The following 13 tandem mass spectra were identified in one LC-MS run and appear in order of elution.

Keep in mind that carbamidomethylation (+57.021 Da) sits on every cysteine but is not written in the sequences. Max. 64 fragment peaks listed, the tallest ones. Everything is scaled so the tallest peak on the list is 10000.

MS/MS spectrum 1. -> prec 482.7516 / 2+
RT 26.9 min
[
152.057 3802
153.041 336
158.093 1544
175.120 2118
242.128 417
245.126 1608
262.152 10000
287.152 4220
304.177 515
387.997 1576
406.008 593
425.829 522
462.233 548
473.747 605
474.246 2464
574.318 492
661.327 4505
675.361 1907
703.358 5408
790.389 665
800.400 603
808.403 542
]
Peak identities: y1 +R at 175.120, y2 +S at 262.152, y4 +AE at 462.233, y6 +AQ at 661.327, b2 +FR at 304.177, b5 +AQA at 574.318, b6 +E at 703.358, b7 +S at 790.389, y1-17 at 158.093, y2-17 at 245.126, y7-17 at 800.400, b2-17 at 287.152, a6 at 675.361, precursor-18^2 at 473.747, precursor-17^2 at 474.246
Matches:
* FRAQAESR (very high)

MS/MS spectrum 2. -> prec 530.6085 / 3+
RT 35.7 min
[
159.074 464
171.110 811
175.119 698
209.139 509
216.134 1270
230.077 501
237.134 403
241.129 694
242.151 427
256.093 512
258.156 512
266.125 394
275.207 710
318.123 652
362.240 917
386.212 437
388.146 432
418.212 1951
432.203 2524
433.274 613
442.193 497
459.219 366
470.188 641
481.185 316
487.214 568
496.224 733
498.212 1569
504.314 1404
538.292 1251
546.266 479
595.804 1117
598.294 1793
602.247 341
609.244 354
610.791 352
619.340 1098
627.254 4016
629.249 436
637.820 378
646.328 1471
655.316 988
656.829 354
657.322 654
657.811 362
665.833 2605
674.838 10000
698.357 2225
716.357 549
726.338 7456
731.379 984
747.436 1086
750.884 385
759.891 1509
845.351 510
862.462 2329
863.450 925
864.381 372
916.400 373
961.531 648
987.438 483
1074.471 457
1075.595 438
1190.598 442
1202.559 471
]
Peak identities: y2 +KK at 275.207, y3 +S at 362.240, y4 +A at 433.274, y5 +A at 504.314, y6 +D at 619.340, y7 +K at 747.436, y8 +D at 862.462, y9 +V at 961.531, y10^2 +N at 538.292, y11 +D at 1190.598, y11^2 at 595.804, y12^2 +T at 646.328, y13^2 +G at 674.838, y14^2 +I at 731.379, y15^2 +G at 759.891, b3 +AGI at 242.151, y12-17^2 at 637.820, y13-18^2 at 665.833, y15-18^2 at 750.884, SK internal at 216.134, DN internal at 230.077, GTDN internal at 388.146
Matches:
* AGIGTDNVDKDAASKK (very high)
Likely co-fragmented peptide: TRQPDGAHVEYCR, charge 3, m/z 530.25; its peaks: y1 at 175.119, b2 at 258.156, b3 at 386.212, y3 at 498.212, b5 at 598.294, y4 at 627.254, b6 at 655.316

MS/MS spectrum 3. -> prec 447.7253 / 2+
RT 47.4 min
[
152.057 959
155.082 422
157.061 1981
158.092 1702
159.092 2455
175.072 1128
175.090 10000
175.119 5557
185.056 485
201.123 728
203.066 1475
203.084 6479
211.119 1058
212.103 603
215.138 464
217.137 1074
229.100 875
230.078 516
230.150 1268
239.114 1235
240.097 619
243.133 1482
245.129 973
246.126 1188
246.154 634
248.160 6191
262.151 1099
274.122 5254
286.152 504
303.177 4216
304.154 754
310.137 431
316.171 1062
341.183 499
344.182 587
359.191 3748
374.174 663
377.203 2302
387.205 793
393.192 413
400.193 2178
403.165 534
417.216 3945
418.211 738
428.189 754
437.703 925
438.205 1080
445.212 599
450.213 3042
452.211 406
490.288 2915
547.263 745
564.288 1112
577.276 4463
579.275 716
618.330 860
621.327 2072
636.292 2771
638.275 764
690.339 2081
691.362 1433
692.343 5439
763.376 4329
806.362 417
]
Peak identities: y2 +TK at 248.160, y3 +E at 377.203, y4 +I at 490.288, y5 +M at 621.327, b2 +MA at 203.084, b3 +A at 274.122, y2-18 at 230.150, y3-18 at 359.191, a2 at 175.090, a3 at 246.126, AMI internal at 316.171, IET internal at 344.182, MIE internal at 374.174, AAMI internal at 387.205, AMIE internal at 445.212
Matches:
* MAAMIETK (very high)

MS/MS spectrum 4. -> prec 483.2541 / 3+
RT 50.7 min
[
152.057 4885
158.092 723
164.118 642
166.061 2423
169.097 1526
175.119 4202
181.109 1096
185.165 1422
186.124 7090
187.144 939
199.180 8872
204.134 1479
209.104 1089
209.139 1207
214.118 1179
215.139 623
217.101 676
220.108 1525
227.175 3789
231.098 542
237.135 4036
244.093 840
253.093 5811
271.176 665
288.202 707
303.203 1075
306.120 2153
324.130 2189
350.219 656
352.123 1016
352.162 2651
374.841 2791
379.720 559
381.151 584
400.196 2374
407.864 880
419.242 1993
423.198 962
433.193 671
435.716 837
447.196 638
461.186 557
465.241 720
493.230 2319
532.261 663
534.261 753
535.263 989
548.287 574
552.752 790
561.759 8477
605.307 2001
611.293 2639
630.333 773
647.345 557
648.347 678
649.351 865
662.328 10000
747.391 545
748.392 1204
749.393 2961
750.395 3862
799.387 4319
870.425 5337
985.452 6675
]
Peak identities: y1 +R at 175.119, y2 +I at 288.202, y3 +M at 419.242, y4 +E at 548.287, y5 +G at 605.307, y6 +G at 662.328, y7 +H at 799.387, y7^2 at 400.196, y8 +A at 870.425, y8^2 at 435.716, y9 +D at 985.452, y9^2 at 493.230, y10^2 +H at 561.759, y10^3 at 374.841, y11^2 +V at 611.293, y11^3 at 407.864, b2 +LL at 227.175, y1-17 at 158.092, y2-17 at 271.176, y10-18^2 at 552.752, a2 at 199.180, AH-28 internal at 181.109, AH internal at 209.104, VH-28 internal at 209.139, VH internal at 237.135, GGE internal at 244.093, HD internal at 253.093, HDA internal at 324.130, LVH internal at 350.219, VHD internal at 352.162, DAHG internal at 381.151, VHDA internal at 423.198, HDAH internal at 461.186
Matches:
* LLVHDAHGGEMIR (very high)

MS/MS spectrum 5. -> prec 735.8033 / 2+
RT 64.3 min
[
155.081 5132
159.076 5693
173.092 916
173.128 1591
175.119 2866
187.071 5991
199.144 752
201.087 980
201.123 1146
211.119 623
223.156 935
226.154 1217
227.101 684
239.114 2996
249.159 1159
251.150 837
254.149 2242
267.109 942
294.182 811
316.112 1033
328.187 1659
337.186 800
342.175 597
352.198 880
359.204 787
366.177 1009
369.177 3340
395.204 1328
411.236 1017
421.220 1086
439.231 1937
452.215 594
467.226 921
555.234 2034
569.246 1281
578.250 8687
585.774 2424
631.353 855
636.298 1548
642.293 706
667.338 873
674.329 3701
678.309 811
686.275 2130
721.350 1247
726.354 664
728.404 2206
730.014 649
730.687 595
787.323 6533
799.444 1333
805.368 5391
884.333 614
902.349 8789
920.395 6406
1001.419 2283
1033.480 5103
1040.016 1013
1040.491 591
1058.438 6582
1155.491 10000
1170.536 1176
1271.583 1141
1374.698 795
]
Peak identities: y1 +R at 175.119, y3 +GY at 395.204, y4 +C at 555.234, y5 +M at 686.275, y6 +T at 787.323, y7 +D at 902.349, y8 +V at 1001.419, y9 +G at 1058.438, y10 +P at 1155.491, y10^2 at 578.250, b2 +DA at 187.071, b3 +E at 316.112, y7-18 at 884.333, a2 at 159.076, PG internal at 155.081, AE-28 internal at 173.092, AE internal at 201.087, EP internal at 227.101, PGV internal at 254.149, PGVD internal at 369.177
Matches:
* DAEPGVDTMCGYR (very high)

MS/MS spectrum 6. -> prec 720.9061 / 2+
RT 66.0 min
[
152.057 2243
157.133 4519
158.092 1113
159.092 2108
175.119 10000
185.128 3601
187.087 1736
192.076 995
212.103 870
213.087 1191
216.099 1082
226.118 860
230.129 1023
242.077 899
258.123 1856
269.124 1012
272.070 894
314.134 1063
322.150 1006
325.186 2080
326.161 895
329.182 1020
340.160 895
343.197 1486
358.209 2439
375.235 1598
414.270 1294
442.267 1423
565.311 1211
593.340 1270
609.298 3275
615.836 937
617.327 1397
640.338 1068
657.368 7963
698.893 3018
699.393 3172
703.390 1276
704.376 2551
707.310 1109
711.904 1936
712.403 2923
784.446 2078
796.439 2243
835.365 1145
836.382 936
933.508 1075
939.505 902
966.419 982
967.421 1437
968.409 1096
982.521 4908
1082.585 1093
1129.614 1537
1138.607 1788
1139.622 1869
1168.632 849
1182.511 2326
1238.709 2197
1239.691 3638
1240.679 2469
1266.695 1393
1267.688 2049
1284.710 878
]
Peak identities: y1 +R at 175.119, y3 +TV at 375.235, y7 at 657.368, b2 +AL at 185.128, b4 +TG at 343.197, b5 +V at 442.267, b7 +WR at 784.446, b13 at 1266.695, y1-17 at 158.092, y3-17 at 358.209, y7-17 at 640.338, y8-17 at 796.439, y9-17 at 982.521, y11-17 at 1138.607, b4-18 at 325.186, a2 at 157.133, a5 at 414.270, precursor-18^2 at 711.904, GGT internal at 216.099, PAG internal at 226.118, Imm-W at 159.092, precursor-18^2 iso1 at 712.403, b13 iso1 at 1267.688
Matches:
* ALTGVWRPAGGTVR (high)

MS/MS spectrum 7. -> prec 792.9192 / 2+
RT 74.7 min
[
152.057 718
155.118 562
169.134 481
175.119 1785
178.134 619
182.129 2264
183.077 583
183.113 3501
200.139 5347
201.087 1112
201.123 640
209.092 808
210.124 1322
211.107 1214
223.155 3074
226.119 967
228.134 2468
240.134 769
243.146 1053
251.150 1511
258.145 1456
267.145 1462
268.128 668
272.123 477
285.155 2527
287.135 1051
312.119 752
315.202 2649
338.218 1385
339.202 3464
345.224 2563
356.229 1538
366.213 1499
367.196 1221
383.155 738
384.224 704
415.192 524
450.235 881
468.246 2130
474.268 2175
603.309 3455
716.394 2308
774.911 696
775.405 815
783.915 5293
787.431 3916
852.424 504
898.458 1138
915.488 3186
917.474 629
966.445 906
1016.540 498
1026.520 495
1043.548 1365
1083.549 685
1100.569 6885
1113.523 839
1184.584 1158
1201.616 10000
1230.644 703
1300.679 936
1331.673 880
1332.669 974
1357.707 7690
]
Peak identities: y1 +R at 175.119, y3 +GL at 345.224, y4 +E at 474.268, y5 +E at 603.309, y6 +I at 716.394, y7 +A at 787.431, y8 +Q at 915.488, y9 +Q at 1043.548, y10 +G at 1100.569, y11 +T at 1201.616, y12 +V at 1300.679, y13 +G at 1357.707, b2 +QV at 228.134, b3 +G at 285.155, b4 +V at 384.224, y8-17 at 898.458, y9-17 at 1026.520, y10-17 at 1083.549, y11-17 at 1184.584, b2-18 at 210.124, b2-17 at 211.107, b3-18 at 267.145, b3-17 at 268.128, b4-18 at 366.213, b4-17 at 367.196, b5-17 at 468.246, b9-17 at 852.424, a2 at 200.139, precursor-18^2 at 783.915, VT-18 internal at 183.113, VT internal at 201.123, GVT-18 internal at 240.134, GVT internal at 258.145, TGQ internal at 287.135, TGQQ internal at 415.192
Matches:
* QVGVTGQQAIEEGLR (very high)
Likely co-fragmented peptide: NKIDVVMGEATIPAK, charge 2, m/z 793.43; its peaks: b2 at 243.146, y3 at 315.202, b3 at 356.229, y9 at 917.474, y10 at 1016.540, y12 at 1230.644

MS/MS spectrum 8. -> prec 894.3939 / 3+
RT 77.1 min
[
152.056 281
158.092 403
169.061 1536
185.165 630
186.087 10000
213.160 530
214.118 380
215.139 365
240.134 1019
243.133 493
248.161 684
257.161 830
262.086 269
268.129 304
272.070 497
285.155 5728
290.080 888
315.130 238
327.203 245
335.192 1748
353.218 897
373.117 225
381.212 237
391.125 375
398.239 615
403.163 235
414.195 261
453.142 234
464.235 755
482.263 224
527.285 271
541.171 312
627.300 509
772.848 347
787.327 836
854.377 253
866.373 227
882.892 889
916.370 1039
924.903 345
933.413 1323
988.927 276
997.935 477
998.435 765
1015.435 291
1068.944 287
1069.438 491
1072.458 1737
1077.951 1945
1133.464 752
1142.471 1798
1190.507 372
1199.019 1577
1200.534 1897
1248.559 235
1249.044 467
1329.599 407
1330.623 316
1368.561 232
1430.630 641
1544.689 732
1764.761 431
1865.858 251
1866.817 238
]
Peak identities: y2 +TK at 248.161, y3 +S at 335.192, y4 +E at 464.235, y5 +Y at 627.300, y6 +C at 787.327, y7 +E at 916.370, y8 +V at 1015.435, y9 +G at 1072.458, y11 +EK at 1329.599, y13 +NT at 1544.689, y13^2 at 772.848, y14^2 +Y at 854.377, y15 +G at 1764.761, y15^2 at 882.892, y16^2 +T at 933.413, y17^2 +E at 997.935, y18^2 +C at 1077.951, y19^2 +E at 1142.471, y20^2 +L at 1199.019, y21^2 +V at 1248.559, b2 +AN at 186.087, b3 +V at 285.155, b4 +L at 398.239, b5 +E at 527.285, y16-17^2 at 924.903, y17-18^2 at 988.927, y18-18^2 at 1068.944, y18-17^2 at 1069.438, y19-18^2 at 1133.464, y20-17^2 at 1190.507, b2-17 at 169.061, b3-17 at 268.129, b4-17 at 381.212, a2 at 158.092, a3 at 257.161, VL-28 internal at 185.165, VL internal at 213.160, NV internal at 214.118, LE-28 internal at 215.139, LE internal at 243.133, EC-28 internal at 262.086, EC-18 internal at 272.070, EC internal at 290.080, NVL internal at 327.203, CET-18 internal at 373.117, CET internal at 391.125, LEC internal at 403.163, ECY internal at 453.142, y17^2 iso1 at 998.435
Matches:
* ANVLECETGYNTEKGVECYESTK (very high)

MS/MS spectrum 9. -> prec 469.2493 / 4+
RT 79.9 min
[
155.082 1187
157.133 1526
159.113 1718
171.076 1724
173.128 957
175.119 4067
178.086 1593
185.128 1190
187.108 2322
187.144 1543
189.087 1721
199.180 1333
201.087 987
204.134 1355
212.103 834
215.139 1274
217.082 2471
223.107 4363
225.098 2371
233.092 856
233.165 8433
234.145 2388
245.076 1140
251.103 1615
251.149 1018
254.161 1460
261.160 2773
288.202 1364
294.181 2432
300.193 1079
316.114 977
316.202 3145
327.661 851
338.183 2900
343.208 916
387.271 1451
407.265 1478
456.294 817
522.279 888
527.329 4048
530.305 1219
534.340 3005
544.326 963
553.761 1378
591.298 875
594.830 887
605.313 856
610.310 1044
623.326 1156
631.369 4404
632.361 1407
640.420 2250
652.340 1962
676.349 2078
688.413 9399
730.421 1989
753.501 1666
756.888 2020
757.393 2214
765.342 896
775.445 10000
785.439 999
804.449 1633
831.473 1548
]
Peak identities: y2 +FK at 294.181, y3 +L at 407.265, y3^2 at 204.134, y4 +H at 544.326, y5 +S at 631.369, y6 +V at 730.421, y7 +T at 831.473, y13^2 at 756.888, b2 +FL at 261.160, a2 at 233.165, SHL internal at 338.183, PRPNG internal at 522.279, y13^2 iso1 at 757.393
Matches:
* FLTPRPNGCTVSHLFK (very high)

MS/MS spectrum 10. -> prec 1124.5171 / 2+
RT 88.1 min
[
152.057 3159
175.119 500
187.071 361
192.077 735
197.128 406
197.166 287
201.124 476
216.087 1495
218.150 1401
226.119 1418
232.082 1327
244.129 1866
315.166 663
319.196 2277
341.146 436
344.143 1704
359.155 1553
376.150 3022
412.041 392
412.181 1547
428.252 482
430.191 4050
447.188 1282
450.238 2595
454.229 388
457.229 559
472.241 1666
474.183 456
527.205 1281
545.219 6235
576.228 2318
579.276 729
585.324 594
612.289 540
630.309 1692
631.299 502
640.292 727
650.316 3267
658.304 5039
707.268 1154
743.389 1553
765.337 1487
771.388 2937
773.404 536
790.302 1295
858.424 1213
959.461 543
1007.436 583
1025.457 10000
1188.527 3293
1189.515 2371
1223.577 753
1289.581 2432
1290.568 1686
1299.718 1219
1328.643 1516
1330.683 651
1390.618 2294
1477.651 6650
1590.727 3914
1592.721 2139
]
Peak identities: y2 +AK at 218.150, y3 +T at 319.196, y4 +M at 450.238, y5 +E at 579.276, y6 +A at 650.316, y7 +D at 765.337, y9 +PY at 1025.457, y10 +Y at 1188.527, y11 +T at 1289.581, y12 +T at 1390.618, y13 +S at 1477.651, y14 +L at 1590.727, b2 +AD at 187.071, b3 +K at 315.166, b4 +D at 430.191, b5 +D at 545.219, b6 +I at 658.304, b7 +L at 771.388, b8 +S at 858.424, b9 +T at 959.461, b11 +TY at 1223.577, b11^2 at 612.289, y2-17 at 201.124, y9-18 at 1007.436, b4-18 at 412.181, b5-18 at 527.205, b6-18 at 640.292, a6 at 630.309, a7 at 743.389, DK internal at 244.129, DDI internal at 344.143, DKD internal at 359.155, PYD internal at 376.150, PYDA internal at 447.188, DDIL internal at 457.229, KDDI internal at 472.241, DKDD internal at 474.183, PYDAE internal at 576.228, PYDAEM internal at 707.268
Matches:
* ADKDDILSTTYPYDAEMTAK (very high)

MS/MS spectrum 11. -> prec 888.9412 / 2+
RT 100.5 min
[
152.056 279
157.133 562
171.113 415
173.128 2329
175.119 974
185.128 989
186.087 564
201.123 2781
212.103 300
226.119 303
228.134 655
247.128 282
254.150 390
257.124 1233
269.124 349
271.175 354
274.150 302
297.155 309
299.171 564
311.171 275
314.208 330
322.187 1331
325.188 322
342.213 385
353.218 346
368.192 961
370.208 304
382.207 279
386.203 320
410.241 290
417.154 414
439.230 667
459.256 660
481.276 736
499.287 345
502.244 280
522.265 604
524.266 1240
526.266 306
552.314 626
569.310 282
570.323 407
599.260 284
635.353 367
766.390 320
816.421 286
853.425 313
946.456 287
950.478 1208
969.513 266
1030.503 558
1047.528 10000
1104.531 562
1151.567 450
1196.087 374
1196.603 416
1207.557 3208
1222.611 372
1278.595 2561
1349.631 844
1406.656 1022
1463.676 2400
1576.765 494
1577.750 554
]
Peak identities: y1 +R at 175.119, y2 +F at 322.187, y4 +AE at 522.265, y5 +I at 635.353, y6 +M at 766.390, y7 +S at 853.425, y8 +P at 950.478, y9 +P at 1047.528, y9^2 at 524.266, y10 +C at 1207.557, y11 +A at 1278.595, y12 +A at 1349.631, y13 +G at 1406.656, y14 +G at 1463.676, y15 +I at 1576.765, b2 +TV at 201.123, b3 +I at 314.208, b6 +GGA at 499.287, b7 +A at 570.323, y9-17 at 1030.503, b4-18 at 353.218, b5-18 at 410.241, b6-18 at 481.276, b7-18 at 552.314, a2 at 173.128, IA-28 internal at 157.133, IG internal at 171.113, IA internal at 185.128, GGA internal at 186.087, IGG internal at 228.134, GGAA internal at 257.124, IGGA internal at 299.171, PPSMI internal at 526.266
Matches:
* TVIGGAACPPSMIAEFR (very high)

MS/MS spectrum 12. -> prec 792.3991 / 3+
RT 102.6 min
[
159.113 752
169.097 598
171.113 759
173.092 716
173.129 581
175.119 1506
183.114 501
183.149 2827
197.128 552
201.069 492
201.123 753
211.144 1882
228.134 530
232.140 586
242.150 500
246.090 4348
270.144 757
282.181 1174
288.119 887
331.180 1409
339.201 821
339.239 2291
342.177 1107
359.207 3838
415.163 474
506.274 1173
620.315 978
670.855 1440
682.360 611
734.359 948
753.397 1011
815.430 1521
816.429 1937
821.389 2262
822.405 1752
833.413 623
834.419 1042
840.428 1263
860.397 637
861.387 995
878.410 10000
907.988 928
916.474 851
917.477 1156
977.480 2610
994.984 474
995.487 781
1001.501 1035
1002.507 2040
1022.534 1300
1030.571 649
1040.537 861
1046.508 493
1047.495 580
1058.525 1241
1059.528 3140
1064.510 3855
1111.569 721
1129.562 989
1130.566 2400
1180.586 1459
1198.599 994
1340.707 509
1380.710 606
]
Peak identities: y1 +R at 175.119, y3 +PS at 359.207, y4 +F at 506.274, y5 +N at 620.315, y6 +N at 734.359, y7 +S at 821.389, y8 +G at 878.410, y9 +V at 977.480, y10 +S at 1064.510, b3 +GGM at 246.090, b10 at 1040.537, b11 +A at 1111.569, b12 +S at 1198.599, y3-17 at 342.177, y8-18 at 860.397, y8-17 at 861.387, y10-18 at 1046.508, y10-17 at 1047.495, b12-18 at 1180.586, b14-18 at 1380.710, SL-28 internal at 173.129, SL-18 internal at 183.114, LP-28 internal at 183.149, SL internal at 201.123, LP internal at 211.144, PLK internal at 339.239, PDMA internal at 415.163, PLKPDM internal at 682.360
Matches:
* GGMLPLKPDMASLSVGSNNFPSR (very high)

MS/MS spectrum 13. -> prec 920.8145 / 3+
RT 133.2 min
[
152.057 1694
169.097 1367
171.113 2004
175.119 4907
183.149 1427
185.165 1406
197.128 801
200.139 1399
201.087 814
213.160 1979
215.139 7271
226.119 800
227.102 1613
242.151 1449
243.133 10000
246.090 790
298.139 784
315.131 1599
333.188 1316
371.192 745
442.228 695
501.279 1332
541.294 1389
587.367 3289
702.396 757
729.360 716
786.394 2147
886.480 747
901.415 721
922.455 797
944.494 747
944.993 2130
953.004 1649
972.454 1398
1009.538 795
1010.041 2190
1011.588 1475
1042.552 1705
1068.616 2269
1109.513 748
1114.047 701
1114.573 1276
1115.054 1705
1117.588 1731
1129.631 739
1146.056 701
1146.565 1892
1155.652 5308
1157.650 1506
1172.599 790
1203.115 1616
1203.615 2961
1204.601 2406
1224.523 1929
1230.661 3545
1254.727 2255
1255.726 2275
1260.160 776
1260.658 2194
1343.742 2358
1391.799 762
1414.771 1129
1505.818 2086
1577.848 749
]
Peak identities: y1 +R at 175.119, y4 +WLL at 587.367, y5 +D at 702.396, y8 +PLV at 1011.588, y9 +G at 1068.616, y10 +S at 1155.652, y11 +V at 1254.727, y12 +H at 1391.799, y14 +GG at 1505.818, y18^2 at 953.004, y19^2 +L at 1009.538, y23^2 at 1203.115, b2 +IE at 243.133, y18-17^2 at 944.494, a2 at 215.139, LQE internal at 371.192, LQEA internal at 442.228, y23^2 iso1 at 1203.615, y11 iso1 at 1255.726
Matches:
* IELGDNTLQEAAGGHVSGPLVDWLLR (very high)

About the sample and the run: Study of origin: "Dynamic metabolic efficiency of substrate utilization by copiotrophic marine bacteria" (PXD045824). The study covers Alteromonas macleodii and Ruegeria pomeroyi DSS-3. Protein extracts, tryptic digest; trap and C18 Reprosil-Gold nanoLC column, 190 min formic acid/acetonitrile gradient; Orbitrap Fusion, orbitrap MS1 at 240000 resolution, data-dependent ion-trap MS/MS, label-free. The sample: strain: DSS-3; material: cells; medium: glucose + acetate. Proteolysis: trypsin. Instrument = Orbitrap Fusion.